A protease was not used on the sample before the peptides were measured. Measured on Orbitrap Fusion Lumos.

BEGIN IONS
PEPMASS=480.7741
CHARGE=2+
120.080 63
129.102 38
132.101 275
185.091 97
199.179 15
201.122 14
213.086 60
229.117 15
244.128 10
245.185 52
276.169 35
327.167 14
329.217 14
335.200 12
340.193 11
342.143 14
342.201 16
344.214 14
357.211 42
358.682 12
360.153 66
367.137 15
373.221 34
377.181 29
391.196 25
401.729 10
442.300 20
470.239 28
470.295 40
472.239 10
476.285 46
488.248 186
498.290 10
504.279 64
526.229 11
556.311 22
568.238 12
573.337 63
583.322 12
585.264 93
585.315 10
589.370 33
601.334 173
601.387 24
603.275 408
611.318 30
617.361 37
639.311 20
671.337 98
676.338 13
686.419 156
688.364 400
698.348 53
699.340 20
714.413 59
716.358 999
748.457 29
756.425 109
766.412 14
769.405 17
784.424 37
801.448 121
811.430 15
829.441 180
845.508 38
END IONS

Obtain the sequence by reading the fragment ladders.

The neutral mass calculated from the precursor m/z 480.7741 and charge 2+ is 959.534 Da.

The y ladder begins at 19.018 (water plus a proton) and is read from the C-terminus:
y1 132.101: +113.083 = L/I
y2 245.185: +113.084 = L/I
y ion 601.387: +356.202 = an unassigned stretch
y ion 748.457: +147.070 = F
y ion 845.508: +97.051 = P
Remainder from the last y ion to MH+: 115.03 = D

Beginning at a proton (1.007), read the b ions from the N-terminus:
b2 213.086: +212.079 = a gap, perhaps D + P
b3 360.153: +147.067 = F
b4 488.248: +128.095 = K
b5 603.275: +115.027 = D
b6 716.358: +113.083 = L/I
b7 829.441: +113.083 = L/I
Spacing between the final b ion and MH+ minus water: 113.09 = L/I

The spectrum matches DPFKDIIL, whose calculated mass is 959.533 Da. Caveat: nothing in these steps tells L from I.

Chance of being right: 0.99
Peak labels:
  120.08 imm(F)
  132.10 y1
  185.09 a2
  201.12 int. DI-28
  213.09 b2
  229.12 int. DI
  244.13 int. KD
  245.19 y2
  276.17 int. FK
  342.14 b3-18
  342.20 int. DII
  357.21 int. KDI
  358.68 b6(2+)
  360.15 b3
  373.22 int. PFK
  391.20 int. FKD
  470.24 b4-18
  470.30 int. KDII
  488.25 b4
  504.28 int. FKDI
  585.26 b5-18
  601.33 int. PFKDI
  601.39 y5
  603.28 b5
  688.36 a6
  698.35 b6-18
  714.41 int. PFKDII
  716.36 b6
  748.46 y6
  801.45 a7
  811.43 b7-18
  829.44 b7
  845.51 y7